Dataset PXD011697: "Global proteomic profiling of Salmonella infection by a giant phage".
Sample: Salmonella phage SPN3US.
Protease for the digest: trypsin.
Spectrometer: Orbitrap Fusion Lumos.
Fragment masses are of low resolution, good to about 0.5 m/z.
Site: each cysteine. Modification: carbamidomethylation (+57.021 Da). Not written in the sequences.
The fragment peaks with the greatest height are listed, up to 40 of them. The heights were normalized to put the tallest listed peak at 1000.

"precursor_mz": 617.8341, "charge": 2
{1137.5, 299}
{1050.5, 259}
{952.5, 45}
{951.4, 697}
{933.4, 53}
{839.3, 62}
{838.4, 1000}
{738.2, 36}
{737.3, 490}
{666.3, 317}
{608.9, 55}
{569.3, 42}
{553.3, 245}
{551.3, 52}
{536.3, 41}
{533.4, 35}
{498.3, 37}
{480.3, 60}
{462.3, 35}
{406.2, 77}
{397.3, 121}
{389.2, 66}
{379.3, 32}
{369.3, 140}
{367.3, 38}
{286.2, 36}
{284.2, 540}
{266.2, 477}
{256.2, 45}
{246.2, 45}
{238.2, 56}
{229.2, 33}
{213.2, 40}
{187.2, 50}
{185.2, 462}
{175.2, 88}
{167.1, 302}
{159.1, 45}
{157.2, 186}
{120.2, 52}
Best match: PSVLTALFCAR
Estimated probability: 99%
Modifications: only the fixed ones | Theoretical neutral mass: 1233.6540 Da | Error: -0.3 ppm | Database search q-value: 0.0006 | Measured neutral mass: 1233.654 Da | Specificity: one end was not made by the enzyme
Ion assignments: a2 or y1-H2O (157.2), b2-H2O (167.1), y1 (175.2), b2 (185.2), y2-NH3 (229.2), y2 (246.2), a3 (256.2), b3-H2O (266.2), b3 (284.2), y6++ or a4 (369.3), b4-H2O (379.3), y3-NH3 (389.2), b4 (397.3), y3 (406.2), b5-H2O (480.3), b5 (498.3), y4-NH3 (536.3), b6-H2O (551.3), y4 (553.3), b6 (569.3), p-H2O++ (608.9), y5 (666.3), y6 (737.3), y6 isotope (738.2), y7 (838.4), y7 isotope (839.3), y8-H2O (933.4), y8 (951.4), y8 isotope (952.5), y9 (1050.5), y10 (1137.5)